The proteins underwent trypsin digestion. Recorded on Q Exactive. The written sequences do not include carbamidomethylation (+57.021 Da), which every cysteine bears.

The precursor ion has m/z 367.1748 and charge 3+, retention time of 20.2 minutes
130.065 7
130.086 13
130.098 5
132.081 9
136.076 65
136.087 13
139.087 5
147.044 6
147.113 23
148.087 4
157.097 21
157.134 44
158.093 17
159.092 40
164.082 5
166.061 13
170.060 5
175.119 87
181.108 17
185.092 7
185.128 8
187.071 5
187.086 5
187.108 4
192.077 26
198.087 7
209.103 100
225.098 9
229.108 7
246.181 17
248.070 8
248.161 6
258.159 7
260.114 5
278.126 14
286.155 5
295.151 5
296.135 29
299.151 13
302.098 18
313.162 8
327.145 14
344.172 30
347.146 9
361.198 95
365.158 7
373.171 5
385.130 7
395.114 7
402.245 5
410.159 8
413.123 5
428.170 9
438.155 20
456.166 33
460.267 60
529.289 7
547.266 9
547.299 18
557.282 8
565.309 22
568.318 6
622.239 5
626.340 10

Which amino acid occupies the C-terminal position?
It is arginine (R).

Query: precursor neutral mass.
1098.503 Da, where the mass equals 3 times (m/z − 1.00728).

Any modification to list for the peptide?
No modification to report.

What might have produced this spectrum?
AHSCPSVWR, near certain, 99%

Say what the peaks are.
y1 175.119, y2 361.198, y3 460.267, y4 547.299, b2 209.103, b3 296.135, b4 456.166, y1-NH3 158.093, y2-NH3 344.172, y4-H2O 529.289, y5-H2O 626.340, b3-H2O 278.126, b4-H2O 438.155, b6-H2O 622.239, a2 181.108, a4 428.170, internal-PS-CO 157.097, internal-PS 185.092, internal-SV 187.108, internal-HS 225.098, internal-SC 248.070, internal-VW-CO 258.159, internal-VW 286.155, internal-HSC 385.130, immonium W 159.092

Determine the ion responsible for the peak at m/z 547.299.
What appears at m/z 547.299 is y4, namely the last 4 residues (SVWR), charge 1+.

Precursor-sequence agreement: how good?
The expected m/z is 367.1749, making the error -0.3 ppm.